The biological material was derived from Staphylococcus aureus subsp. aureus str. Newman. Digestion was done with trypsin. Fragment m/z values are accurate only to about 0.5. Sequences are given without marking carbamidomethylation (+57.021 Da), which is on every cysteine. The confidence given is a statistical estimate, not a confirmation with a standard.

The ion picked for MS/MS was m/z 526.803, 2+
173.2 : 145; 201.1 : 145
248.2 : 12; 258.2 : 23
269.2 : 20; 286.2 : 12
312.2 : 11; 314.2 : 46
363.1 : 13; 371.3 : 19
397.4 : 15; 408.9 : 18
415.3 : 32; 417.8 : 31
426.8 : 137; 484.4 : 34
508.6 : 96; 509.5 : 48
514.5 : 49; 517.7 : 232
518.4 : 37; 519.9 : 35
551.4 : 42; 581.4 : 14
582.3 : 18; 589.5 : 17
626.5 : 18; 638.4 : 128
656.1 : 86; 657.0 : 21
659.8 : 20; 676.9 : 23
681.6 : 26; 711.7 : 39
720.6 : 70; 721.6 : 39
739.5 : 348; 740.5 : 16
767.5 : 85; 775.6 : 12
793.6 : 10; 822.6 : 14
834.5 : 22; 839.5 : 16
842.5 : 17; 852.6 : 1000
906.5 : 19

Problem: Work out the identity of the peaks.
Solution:
173.2 a2
201.1 b2
314.2 b3
415.3 b4
417.8 y8-H2O(2+)
426.8 y8(2+)
484.4 b5-H2O
517.7 precursor-H2O(2+)
551.4 y5
638.4 y6
739.5 y7
740.5 y7+i
834.5 y8-H2O
852.6 y8

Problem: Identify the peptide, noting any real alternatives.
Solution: TVITSSGFIK
How sure: 99%
Other possibilities: none

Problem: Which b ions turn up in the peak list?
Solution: b2, b3 and b4.